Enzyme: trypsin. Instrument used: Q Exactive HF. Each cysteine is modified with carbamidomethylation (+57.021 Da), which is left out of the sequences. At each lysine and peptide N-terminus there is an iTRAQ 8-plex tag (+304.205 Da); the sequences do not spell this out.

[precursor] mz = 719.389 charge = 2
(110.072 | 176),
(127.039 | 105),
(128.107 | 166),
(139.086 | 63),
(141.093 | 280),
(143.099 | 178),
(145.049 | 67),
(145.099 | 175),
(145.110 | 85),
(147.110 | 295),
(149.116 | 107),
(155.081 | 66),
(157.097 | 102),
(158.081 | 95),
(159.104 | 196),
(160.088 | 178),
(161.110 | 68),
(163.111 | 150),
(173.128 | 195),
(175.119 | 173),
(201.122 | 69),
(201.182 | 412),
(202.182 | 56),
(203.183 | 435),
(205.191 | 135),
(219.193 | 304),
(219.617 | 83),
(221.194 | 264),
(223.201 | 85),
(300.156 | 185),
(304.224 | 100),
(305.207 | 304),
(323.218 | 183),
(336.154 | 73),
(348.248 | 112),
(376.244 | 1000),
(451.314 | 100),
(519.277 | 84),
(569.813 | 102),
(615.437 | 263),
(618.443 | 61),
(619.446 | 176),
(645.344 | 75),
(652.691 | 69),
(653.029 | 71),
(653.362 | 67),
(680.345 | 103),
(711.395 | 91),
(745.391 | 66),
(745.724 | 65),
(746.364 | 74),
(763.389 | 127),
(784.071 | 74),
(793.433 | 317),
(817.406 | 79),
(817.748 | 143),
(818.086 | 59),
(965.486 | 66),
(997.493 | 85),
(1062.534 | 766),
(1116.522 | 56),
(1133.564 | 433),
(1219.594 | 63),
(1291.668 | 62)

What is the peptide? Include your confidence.
- APGDLSHRPPS - 95%

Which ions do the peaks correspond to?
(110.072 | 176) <Imm-H>,
(127.039 | 105) <unknown>,
(128.107 | 166) <unknown>,
(139.086 | 63) <unknown>,
(141.093 | 280) <unknown>,
(143.099 | 178) <unknown>,
(145.049 | 67) <unknown>,
(145.099 | 175) <unknown>,
(145.110 | 85) <unknown>,
(147.110 | 295) <unknown>,
(149.116 | 107) <unknown>,
(155.081 | 66) <unknown>,
(157.097 | 102) <unknown>,
(158.081 | 95) <unknown>,
(159.104 | 196) <unknown>,
(160.088 | 178) <unknown>,
(161.110 | 68) <unknown>,
(163.111 | 150) <unknown>,
(173.128 | 195) <unknown>,
(175.119 | 173) <unknown>,
(201.122 | 69) <unknown>,
(201.182 | 412) <unknown>,
(202.182 | 56) <unknown>,
(203.183 | 435) <unknown>,
(205.191 | 135) <unknown>,
(219.193 | 304) <unknown>,
(219.617 | 83) <unknown>,
(221.194 | 264) <unknown>,
(223.201 | 85) <unknown>,
(300.156 | 185) <y3>,
(304.224 | 100) <unknown>,
(305.207 | 304) <unknown>,
(323.218 | 183) <unknown>,
(336.154 | 73) <unknown>,
(348.248 | 112) <unknown>,
(376.244 | 1000) <b1>,
(451.314 | 100) <unknown>,
(519.277 | 84) <unknown>,
(569.813 | 102) <b8²⁺>,
(615.437 | 263) <unknown>,
(618.443 | 61) <unknown>,
(619.446 | 176) <unknown>,
(645.344 | 75) <b4>,
(652.691 | 69) <unknown>,
(653.029 | 71) <unknown>,
(653.362 | 67) <unknown>,
(680.345 | 103) <y6>,
(711.395 | 91) <unknown>,
(745.391 | 66) <unknown>,
(745.724 | 65) <unknown>,
(746.364 | 74) <unknown>,
(763.389 | 127) <unknown>,
(784.071 | 74) <unknown>,
(793.433 | 317) <y7>,
(817.406 | 79) <unknown>,
(817.748 | 143) <unknown>,
(818.086 | 59) <unknown>,
(965.486 | 66) <y9>,
(997.493 | 85) <unknown>,
(1062.534 | 766) <y10>,
(1116.522 | 56) <unknown>,
(1133.564 | 433) <unknown>,
(1219.594 | 63) <unknown>,
(1291.668 | 62) <unknown>

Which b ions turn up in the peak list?
b1, b4 and b8.